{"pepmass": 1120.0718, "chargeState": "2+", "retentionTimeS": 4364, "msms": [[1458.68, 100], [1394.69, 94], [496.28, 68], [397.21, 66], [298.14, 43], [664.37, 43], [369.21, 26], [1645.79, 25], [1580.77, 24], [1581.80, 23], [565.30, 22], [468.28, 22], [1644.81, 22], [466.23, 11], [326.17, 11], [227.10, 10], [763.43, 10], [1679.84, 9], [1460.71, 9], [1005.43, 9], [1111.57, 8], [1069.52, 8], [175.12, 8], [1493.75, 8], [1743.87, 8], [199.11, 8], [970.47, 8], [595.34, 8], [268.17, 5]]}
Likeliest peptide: VPEAVVSVPEVVAASPAEM(+15.99)ADR (90%)
Modified residues: oxidation on M19
Chemical formula: C96H159N25O34S
Calculated mass: 2238.1202 Da
Mass error: +3.9 ppm
Explained intensity: 74%
Bonds covered: 6 of 21
Taxon: Phaeocystis antarctica
Order taken from the database: V1-E3, S7-V8, P9-D21
Matched peaks:
175.12 → y1
199.11 → internal-PE-CO
227.10 → internal-PE
298.14 → internal-PEA
326.17 → b3
369.21 → a4
397.21 → b4
468.28 → a5
496.28 → b5
595.34 → b6
664.37 → b7-H2O
763.43 → b8-H2O
1069.52 → y11-CH4SO
1394.69 → y14-CH4SO
1458.68 → y14
1493.75 → y15-CH4SO

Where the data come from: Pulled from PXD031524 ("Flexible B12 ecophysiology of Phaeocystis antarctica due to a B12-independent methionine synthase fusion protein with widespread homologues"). Organism of origin: Phaeocystis antarctica. Protease used: trypsin. Acquisition instrument: Q Exactive.